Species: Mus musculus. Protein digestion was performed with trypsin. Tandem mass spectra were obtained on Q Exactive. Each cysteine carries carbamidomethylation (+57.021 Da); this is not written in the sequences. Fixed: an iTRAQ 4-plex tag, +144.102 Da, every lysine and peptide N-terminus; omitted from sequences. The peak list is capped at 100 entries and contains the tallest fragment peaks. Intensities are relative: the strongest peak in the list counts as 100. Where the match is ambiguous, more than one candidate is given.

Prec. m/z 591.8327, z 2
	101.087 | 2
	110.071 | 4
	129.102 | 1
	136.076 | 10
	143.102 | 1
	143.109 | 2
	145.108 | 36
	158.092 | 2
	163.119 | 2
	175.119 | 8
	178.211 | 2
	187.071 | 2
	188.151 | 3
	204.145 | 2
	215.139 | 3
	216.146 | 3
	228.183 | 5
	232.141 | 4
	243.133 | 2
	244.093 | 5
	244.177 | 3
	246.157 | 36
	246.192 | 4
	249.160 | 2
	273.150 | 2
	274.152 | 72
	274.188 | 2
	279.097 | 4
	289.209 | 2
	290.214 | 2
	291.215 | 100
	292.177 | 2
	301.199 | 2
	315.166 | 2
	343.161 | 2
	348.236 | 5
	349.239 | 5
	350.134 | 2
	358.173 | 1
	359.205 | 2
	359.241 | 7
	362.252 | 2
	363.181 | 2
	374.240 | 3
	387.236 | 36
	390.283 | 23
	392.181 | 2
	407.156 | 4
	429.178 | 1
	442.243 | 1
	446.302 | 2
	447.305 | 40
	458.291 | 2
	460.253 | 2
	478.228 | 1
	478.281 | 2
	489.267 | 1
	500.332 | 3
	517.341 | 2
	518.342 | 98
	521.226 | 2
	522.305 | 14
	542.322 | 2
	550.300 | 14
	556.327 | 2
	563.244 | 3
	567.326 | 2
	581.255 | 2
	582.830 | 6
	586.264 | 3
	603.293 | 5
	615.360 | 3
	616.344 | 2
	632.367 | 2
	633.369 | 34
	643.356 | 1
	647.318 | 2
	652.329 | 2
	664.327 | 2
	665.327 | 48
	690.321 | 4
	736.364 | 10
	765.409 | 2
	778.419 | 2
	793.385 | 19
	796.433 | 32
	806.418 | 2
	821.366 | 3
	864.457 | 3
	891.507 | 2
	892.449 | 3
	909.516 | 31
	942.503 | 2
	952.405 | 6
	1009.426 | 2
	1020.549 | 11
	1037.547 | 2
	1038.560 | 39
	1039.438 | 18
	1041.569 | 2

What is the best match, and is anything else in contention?
ELYDAGVK, probability 99%

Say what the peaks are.
136.076 is imm Y | 145.108 is tag ion | 187.071 is internal DA | 244.093 is internal DAG | 246.157 is a1 | 274.152 is b1 | 274.188 is y1-NH3 | 279.097 is internal YD | 291.215 is y1 | 343.161 is internal DAGV | 350.134 is internal YDA | 359.241 is a2 | 387.236 is b2 | 390.283 is y2 | 392.181 is internal LYD | 407.156 is internal YDAG | 447.305 is y3 | 500.332 is y4-H2O | 518.342 is y4 | 522.305 is a3 | 550.300 is b3 | 582.830 is p-H2O^2+ | 615.360 is y5-H2O | 616.344 is y5-NH3 | 633.369 is y5 | 647.318 is b4-H2O | 665.327 is b4 | 736.364 is b5 | 778.419 is y6-H2O | 793.385 is b6 | 796.433 is y6 | 864.457 is a7 | 891.507 is y7-H2O | 892.449 is b7 | 909.516 is y7

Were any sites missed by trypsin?
Missed cleavages: none.

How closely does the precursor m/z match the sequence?
The calculated value is m/z 591.8341, and the resulting error is -2.3 ppm.